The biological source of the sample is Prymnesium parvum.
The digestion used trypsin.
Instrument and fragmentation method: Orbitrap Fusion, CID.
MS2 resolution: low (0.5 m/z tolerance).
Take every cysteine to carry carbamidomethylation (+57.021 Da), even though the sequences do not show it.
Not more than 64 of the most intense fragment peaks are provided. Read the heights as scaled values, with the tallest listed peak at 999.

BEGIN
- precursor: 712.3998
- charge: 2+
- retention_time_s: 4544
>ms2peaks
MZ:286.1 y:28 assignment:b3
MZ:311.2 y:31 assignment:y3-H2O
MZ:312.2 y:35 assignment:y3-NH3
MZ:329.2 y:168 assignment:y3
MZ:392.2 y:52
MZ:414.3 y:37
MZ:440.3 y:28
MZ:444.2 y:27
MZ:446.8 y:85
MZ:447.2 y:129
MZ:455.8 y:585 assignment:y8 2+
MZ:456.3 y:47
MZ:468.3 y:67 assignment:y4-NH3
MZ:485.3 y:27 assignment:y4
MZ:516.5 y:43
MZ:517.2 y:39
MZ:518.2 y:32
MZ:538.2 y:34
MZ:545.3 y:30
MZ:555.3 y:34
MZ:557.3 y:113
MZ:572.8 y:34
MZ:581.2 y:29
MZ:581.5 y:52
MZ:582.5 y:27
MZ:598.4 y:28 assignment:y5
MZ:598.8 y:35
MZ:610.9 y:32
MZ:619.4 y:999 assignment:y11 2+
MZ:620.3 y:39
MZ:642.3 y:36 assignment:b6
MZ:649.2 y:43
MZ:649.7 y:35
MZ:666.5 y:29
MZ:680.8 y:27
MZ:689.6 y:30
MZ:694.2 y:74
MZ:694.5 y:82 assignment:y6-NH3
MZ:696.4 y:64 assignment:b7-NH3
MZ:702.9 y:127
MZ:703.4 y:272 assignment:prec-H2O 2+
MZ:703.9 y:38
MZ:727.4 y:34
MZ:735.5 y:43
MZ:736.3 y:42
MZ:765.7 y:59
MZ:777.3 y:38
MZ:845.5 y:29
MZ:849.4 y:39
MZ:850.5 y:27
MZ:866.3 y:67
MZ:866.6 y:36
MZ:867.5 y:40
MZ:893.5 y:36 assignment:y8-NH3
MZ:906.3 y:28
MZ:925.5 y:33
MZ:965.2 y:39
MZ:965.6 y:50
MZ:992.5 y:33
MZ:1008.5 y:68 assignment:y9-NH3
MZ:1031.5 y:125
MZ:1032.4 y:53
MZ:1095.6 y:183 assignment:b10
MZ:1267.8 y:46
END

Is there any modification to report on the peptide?
None.

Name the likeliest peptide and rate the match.
1) ADVLDQALLRPGR (0.99)

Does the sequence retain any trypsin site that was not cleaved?
Zero missed sites.

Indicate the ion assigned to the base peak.
Ion: y11 2+. m/z: 619.4. Corresponds to the last 11 residues (VLDQALLRPGR), charge 2+.

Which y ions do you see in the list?
y3, y4, y5, y8 and y11.